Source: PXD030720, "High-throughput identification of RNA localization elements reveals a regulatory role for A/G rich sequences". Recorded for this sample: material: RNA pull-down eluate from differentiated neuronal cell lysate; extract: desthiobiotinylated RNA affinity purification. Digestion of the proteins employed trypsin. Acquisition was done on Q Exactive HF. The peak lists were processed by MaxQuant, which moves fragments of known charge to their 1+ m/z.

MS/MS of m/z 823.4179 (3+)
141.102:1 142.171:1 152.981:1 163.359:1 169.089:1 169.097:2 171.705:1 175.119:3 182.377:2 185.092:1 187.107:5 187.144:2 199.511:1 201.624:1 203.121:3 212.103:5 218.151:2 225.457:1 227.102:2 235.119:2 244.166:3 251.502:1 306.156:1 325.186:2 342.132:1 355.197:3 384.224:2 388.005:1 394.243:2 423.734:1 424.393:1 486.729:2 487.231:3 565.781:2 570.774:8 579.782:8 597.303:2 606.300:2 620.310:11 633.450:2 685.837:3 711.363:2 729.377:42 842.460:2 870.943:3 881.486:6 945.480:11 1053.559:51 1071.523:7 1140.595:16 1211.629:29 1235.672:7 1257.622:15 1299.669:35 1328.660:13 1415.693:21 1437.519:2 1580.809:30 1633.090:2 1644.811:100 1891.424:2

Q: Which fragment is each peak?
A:
  244.166 y(2)
  201.624 y(4)^2
  729.377 y(7)
  842.460 y(8)
  1053.559 y(10)
  1140.595 y(11)
  1211.629 y(12)
  169.097 b(2)
  306.156 b(3)
  486.729 b(10)^2
  1071.523 b(11)
  579.782 b(12)^2
  1257.622 b(13)
  1328.660 b(14)
  1415.693 b(15)
  384.224 y(4)-H2O
  711.363 y(7)-H2O
  570.774 b(12)-H2O^2
  620.310 b(13)-H2O^2
  141.102 a(2)
  185.092 internal SP
  187.107 internal VS
  212.103 internal PN
  227.102 internal PE
  235.119 internal PH
  325.186 internal PNI
  355.197 internal VASP

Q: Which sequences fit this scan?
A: APHKGPPGDDVSVASPNIPETGTPK [99%]